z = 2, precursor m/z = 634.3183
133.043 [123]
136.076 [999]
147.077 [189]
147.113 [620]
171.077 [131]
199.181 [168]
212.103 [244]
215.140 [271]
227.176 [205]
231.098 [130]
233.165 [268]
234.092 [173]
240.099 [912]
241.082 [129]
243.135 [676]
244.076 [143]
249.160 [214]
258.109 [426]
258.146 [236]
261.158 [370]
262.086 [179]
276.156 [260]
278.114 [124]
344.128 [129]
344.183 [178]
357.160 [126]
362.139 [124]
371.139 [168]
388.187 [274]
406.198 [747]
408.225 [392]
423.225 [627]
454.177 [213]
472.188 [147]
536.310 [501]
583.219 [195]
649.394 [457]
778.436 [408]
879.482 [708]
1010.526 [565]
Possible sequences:
#1 EQMTEILFEK (firm, 99%)
Mods: none
Calculated mass: 1266.6166 Da
Share of listed intensity explained: 72%
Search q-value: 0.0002
Measured neutral mass: 1266.622 Da
Identified fragments:
240.099  b2-18
406.198  y3-17
879.482  y7
243.135  internal EI
423.225  y3
147.113  y1
1010.526  y8
536.310  y4
649.394  y5
258.109  b2
778.436  y6
261.158  internal LF
215.140  internal EI-28
233.165  internal LF-28
276.156  y2
258.146  y2-18
227.176  internal IL
344.183  internal TEI
371.139  b3-18
199.181  internal IL-28
472.188  b4-18
231.098  internal TE
241.082  b2-17
344.128  internal MTE-18
362.139  internal MTE

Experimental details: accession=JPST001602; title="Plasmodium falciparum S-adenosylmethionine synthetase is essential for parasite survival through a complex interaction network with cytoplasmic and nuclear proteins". Experimental condition: organism: Plasmodium falciparum; strain: NF54; extract: streptavidin pull-down of biotinylated proteins; method: nanoLC-MS/MS Orbitrap Exploris 480 DDA positive mode. Proteins were subjected to digestion with trypsin. The fragmentation method was HCD.